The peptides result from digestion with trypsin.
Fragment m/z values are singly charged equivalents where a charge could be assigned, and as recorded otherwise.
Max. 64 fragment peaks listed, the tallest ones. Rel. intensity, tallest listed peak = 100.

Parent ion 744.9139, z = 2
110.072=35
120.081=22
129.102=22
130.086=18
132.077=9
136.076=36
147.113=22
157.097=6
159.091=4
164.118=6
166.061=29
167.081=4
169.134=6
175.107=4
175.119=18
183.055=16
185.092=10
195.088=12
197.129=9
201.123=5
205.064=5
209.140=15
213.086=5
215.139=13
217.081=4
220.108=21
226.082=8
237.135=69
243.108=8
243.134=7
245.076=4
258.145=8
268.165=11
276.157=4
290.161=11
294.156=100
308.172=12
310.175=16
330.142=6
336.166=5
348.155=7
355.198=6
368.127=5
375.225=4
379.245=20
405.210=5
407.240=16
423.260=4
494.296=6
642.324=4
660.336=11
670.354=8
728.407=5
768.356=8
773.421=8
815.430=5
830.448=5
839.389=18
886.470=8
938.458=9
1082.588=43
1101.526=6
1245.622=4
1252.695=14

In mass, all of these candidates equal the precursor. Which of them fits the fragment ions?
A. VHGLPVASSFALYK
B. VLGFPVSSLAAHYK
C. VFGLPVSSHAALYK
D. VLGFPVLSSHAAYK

Which one? A, VHGLPVASSFALYK.

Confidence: 99%
Annotation: 110.072 = imm. H; 120.081 = imm. F; 129.102 = y1-H2O; 130.086 = y1-NH3; 136.076 = imm. Y; 147.113 = y1; 169.134 = int. PV-CO; 195.088 = int. HG; 197.129 = int. PV; 209.140 = a2; 237.135 = b2; 258.145 = int. VAS; 268.165 = int. GLP; 294.156 = b3; 308.172 = int. HGL; 310.175 = y2; 355.198 = int. PVAS; 379.245 = a4; 407.240 = b4; 423.260 = y3; 494.296 = y4; 815.430 = y7; 830.448 = b9-H2O; 886.470 = y8; 1082.588 = y10; 1252.695 = y12